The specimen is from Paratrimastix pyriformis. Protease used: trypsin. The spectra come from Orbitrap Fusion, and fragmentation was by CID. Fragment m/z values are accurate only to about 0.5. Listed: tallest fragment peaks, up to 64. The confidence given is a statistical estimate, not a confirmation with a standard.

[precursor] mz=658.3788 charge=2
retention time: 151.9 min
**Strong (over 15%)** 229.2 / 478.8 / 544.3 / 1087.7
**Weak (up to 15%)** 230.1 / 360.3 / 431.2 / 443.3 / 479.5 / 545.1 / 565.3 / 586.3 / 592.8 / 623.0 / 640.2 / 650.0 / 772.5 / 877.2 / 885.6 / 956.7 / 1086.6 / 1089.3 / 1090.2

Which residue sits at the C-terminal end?
Leucine or isoleucine, written L/I.

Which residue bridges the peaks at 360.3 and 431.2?
The two peaks differ by 70.9; this matches alanine (A), residue mass 71.0.

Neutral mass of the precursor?
The value is 1314.743 Da, the product of (m/z − 1.00728) and 2.

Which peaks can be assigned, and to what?
y2+ +PL	229.2
y3+ +M	360.3
y4+ +A	431.2
y5+ +L	544.3
b6+	772.5
b7+ +L	885.6
b8+ +A	956.7
b9+ +M	1087.7
y5+ M+1	545.1

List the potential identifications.
[TMT6plex]-SVAVADLAMPL (very strong, 99%)

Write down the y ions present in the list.
y2, y3, y4 and y5.

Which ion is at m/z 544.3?
That's y5+ at m/z 544.3, in other words the last 5 residues (LAMPL), charge 1+.

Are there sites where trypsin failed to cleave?
It has none.

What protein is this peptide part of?
arginine--tRNA ligase (PAPYR_3916, A0ABQ8UKX4), residues 37 to 47.